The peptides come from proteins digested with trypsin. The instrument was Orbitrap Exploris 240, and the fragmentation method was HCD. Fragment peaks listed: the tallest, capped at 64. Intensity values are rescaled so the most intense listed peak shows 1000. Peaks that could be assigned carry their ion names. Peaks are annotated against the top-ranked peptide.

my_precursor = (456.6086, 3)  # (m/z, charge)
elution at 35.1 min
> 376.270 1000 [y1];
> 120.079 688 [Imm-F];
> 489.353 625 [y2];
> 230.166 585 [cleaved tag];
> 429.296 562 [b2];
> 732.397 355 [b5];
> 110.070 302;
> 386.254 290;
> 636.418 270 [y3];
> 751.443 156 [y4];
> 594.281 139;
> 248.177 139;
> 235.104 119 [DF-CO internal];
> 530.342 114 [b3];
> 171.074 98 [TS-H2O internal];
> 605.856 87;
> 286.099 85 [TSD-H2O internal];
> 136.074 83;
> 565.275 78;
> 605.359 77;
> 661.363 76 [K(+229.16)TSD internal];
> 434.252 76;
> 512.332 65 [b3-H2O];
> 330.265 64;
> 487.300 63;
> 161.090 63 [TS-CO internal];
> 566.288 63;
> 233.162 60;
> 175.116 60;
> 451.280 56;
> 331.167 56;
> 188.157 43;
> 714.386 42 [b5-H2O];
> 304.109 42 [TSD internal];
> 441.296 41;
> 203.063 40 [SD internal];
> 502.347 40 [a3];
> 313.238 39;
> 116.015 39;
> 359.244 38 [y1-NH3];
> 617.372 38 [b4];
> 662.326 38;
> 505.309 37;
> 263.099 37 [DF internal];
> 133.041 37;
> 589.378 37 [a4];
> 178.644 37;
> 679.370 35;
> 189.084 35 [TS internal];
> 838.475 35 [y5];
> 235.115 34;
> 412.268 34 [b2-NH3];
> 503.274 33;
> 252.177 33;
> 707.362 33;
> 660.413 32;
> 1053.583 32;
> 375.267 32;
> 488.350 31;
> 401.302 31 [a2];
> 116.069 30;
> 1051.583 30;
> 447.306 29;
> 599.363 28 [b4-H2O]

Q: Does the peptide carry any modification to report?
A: Yes, the peptide bears a TMT 6/10/11-plex tag on K2 and a TMT 6/10/11-plex tag on K8.

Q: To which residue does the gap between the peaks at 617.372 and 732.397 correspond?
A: The match is aspartate (D): gap 115.025, residue mass 115.027.

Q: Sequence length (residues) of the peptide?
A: Length: 8 residues.

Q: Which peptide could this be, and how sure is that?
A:
#1 AK(+229.16)TSDFLK(+229.16) 99%

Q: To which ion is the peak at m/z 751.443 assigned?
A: You are looking at y4 at m/z 751.443, which corresponds to the last 4 residues (DFLK), charge 1+.